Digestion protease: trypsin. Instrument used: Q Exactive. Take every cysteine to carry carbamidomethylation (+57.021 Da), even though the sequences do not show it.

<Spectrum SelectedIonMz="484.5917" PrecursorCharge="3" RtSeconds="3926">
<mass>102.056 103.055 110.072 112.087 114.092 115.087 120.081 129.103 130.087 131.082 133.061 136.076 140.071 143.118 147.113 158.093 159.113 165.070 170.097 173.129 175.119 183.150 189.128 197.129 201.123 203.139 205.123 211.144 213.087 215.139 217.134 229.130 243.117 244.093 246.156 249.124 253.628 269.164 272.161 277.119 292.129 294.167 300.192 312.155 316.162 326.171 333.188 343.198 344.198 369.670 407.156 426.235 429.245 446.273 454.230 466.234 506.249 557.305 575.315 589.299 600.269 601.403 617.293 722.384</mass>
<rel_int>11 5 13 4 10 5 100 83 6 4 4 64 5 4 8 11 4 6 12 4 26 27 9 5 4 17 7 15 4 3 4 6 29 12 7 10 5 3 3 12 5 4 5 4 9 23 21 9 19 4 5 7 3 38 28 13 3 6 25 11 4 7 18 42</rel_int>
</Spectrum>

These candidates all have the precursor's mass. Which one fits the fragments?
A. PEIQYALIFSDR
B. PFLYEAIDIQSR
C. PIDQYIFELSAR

PIDQYIFELSAR (C). The b and y ions that match come to 1 for A, 1 for B and 10 for C.

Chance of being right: 0.99
Marked peaks: 102.056 = immonium E, 112.087 = immonium R-NH3, 120.081 = immonium F, 136.076 = immonium Y, 158.093 = y1-NH3, 173.129 = internal-LS-CO, 175.119 = y1, 183.150 = a2, 201.123 = internal-LS, 211.144 = b2, 229.130 = y2-NH3, 244.093 = internal-DQ, 246.156 = y2, 249.124 = internal-FE-CO, 272.161 = internal-LSA, 277.119 = internal-FE, 292.129 = internal-QY, 316.162 = y3-NH3, 326.171 = b3, 333.188 = y3, 407.156 = internal-DQY, 426.235 = a4, 429.245 = y4-NH3, 446.273 = y4, 454.230 = b4, 557.305 = y5-H2O, 575.315 = y5, 589.299 = a5, 600.269 = b5-NH3, 617.293 = b5, 722.384 = y6